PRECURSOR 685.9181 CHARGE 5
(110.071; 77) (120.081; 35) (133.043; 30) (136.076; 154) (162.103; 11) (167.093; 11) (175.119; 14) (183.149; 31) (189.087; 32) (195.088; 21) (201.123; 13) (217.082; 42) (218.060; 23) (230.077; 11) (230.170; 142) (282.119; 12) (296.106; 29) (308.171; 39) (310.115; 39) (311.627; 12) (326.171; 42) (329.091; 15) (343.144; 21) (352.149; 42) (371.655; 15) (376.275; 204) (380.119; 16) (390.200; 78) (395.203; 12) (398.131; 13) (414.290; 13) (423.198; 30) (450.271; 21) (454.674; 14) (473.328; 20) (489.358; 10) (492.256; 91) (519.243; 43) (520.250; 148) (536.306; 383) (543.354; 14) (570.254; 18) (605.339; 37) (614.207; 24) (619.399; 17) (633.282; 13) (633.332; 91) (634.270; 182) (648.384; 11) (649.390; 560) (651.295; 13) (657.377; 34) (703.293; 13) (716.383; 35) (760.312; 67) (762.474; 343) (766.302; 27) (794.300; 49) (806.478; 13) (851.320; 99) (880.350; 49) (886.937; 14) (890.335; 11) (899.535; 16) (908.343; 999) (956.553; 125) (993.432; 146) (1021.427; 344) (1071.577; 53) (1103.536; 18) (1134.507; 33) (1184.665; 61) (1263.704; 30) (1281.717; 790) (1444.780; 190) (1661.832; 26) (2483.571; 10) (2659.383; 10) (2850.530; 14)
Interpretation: (+229.16)-C(+57.02)EDC(+57.02)GGLLSEGDNQGC(+57.02)YPLDGHILC(+57.02)K(+229.16)
P(correct): 0.99
Other possibilities: none
Molecular formula: C136[13C]8H227N37[15N]2O49S4
Monoisotopic mass: 3424.5562 Da
Mass error: -0.6 ppm
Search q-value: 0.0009
From protein: Lipoma-preferred partner (LPP, Q93052)
Residues: 569-594
Protein's organism: Homo sapiens
Neutral mass: 3424.554 Da
Residues the ladder does not order: S9-Q14, G15-C16
Peak assignments: 110.071 = Imm-H; 133.043 = Imm-C(cam); 136.076 = Imm-Y; 167.093 = int(GH-CO); 189.087 = int(SE-CO); 195.088 = int(GH); 201.123 = int(LS); 217.082 = int(SE); 218.060 = int(C(+57.02)G); 230.077 = int(DN); 230.170 = cleaved tag; 308.171 = int(GHI); 310.115 = int(DGH); 326.171 = int(PLD); 376.275 = y1; 390.200 = b1; 423.198 = int(LDGH); 450.271 = y5(2+); 519.243 = b2; 520.250 = int(PLDGH); 536.306 = y2; 633.332 = int(PLDGHI); 634.270 = b3; 649.390 = y3; 762.474 = y4; 766.302 = a4; 794.300 = b4; 851.320 = b5; 880.350 = a6; 886.937 = y13-NH3(2+); 890.335 = b6-H2O; 899.535 = y5; 908.343 = b6; 956.553 = y6; 993.432 = a7; 1021.427 = b7; 1071.577 = y7; 1134.507 = b8; 1184.665 = y8; 1263.704 = y9-H2O; 1281.717 = y9; 1444.780 = y10; 1661.832 = y12

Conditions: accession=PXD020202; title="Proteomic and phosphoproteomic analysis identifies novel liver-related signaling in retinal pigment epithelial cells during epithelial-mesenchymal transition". The origin of the sample is Homo sapiens. Sample details: strain: hiPSC-derived retinal pigment epithelium (from IMR-90 fibroblast iPSCs); material: cells. Proteins were digested with trypsin. The peptides were measured on Q Exactive. Processing: isotope clusters collapsed and converted to charge 1; other peaks left as measured.